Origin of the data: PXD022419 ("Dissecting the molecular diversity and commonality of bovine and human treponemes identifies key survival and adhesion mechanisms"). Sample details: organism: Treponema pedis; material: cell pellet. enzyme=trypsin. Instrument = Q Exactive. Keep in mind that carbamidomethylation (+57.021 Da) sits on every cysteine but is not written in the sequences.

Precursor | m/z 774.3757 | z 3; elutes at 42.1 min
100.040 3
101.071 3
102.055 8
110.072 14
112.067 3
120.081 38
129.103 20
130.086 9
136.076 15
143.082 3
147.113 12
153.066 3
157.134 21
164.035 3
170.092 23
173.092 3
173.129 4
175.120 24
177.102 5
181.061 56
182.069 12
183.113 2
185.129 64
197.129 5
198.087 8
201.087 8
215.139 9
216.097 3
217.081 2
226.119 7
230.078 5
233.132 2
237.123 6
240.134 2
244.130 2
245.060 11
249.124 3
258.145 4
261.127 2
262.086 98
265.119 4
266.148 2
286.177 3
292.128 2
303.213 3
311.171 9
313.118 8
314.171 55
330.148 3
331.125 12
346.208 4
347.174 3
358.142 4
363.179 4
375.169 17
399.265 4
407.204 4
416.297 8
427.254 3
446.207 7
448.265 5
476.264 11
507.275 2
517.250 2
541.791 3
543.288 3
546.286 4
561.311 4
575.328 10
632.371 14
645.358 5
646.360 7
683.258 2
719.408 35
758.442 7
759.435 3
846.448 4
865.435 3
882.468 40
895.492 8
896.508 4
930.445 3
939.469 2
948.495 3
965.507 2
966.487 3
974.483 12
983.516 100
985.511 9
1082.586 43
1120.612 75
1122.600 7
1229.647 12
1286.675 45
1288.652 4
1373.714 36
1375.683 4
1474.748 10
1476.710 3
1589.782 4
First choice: NM(+15.99)IAATNDTSGFVTYSSELKR
Match probability: 99%
Source protein: Aspartate ammonia-lyase (aspA, S6A927)
Observed mass: 2320.105 Da
Assigned peaks:
- 983.516: y8
- 262.086: b2
- 1286.675: y11
- 1082.586: y9
- 882.468: y7
- 120.081: imm(F)
- 1373.714: y12
- 719.408: y6
- 175.120: y1
- 375.169: b3
- 136.076: imm(Y)
- 632.371: y5
- 331.125: internal-TND
- 1229.647: y10
- 245.060: b2-NH3
- 1474.748: y13
- 311.171: b3-CH4SO
- 198.087: b2-CH4SO
- 102.055: imm(E)
- 416.297: y3
- 226.119: internal-AAT-H2O
- 446.207: b4
- 237.123: internal-TY-CO
- 230.078: internal-ND
- 1589.782: y14
- 265.119: internal-TY
- 358.142: b3-NH3
- 399.265: y3-NH3
- 143.082: internal-AA
- 303.213: y2
- 173.092: internal-AT
- 966.487: y8-NH3
- 865.435: y7-NH3
- 347.174: a3
- 541.791: y9(2+)
- 216.097: internal-TN
- 261.127: internal-M(+15.99)I
- 292.128: internal-SGF
- 217.081: internal-DT
- 233.132: internal-M(+15.99)I-CO
- 244.130: internal-AAT
- 517.250: b5
- 965.507: y8-H2O
Likely also present: LAEIPQHLVAEAQK (2+, m/z 773.93): y1 147.113, b2 185.129, b3 314.171, y3 346.208, b4 427.254, y5 546.286, y6 645.358, y7 758.442, y10 1120.612